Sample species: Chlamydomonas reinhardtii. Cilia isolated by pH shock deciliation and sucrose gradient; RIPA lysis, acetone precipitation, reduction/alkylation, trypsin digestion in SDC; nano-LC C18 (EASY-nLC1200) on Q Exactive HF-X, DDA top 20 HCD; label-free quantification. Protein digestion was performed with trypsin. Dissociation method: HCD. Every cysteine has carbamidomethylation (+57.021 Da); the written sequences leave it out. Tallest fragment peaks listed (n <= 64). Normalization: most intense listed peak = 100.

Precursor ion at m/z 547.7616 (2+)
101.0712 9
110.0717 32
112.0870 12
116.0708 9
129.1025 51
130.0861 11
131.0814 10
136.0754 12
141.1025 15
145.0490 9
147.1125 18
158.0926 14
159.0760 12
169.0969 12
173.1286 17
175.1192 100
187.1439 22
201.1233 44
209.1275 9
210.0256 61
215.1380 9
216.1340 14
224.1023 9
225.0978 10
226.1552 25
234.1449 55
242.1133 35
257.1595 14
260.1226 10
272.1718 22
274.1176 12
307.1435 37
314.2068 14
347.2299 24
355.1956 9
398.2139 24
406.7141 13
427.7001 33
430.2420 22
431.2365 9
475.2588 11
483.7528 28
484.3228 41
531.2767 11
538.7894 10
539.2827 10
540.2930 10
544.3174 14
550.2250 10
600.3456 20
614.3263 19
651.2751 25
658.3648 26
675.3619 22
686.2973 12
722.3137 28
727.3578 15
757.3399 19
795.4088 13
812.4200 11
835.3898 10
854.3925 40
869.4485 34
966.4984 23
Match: ASTLATGADCK (very high, 99%)
Error: +1.2 ppm
Intensity explained: 20%
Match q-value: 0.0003
Neutral mass: 1093.509 Da
Peptide ends: one end was not made by the enzyme
Stretches of unproven order: A1-S2, G7-D9
Marked peaks: 147.1125 y1, 307.1435 y2, 550.2250 y5, 651.2751 y6, 722.3137 y7, 835.3898 y8, 159.0760 b2, 260.1226 b3, 129.1025 y1-H2O, 130.0861 y1-NH3, 242.1133 b3-H2O, 355.1956 b4-H2O, 131.0814 a2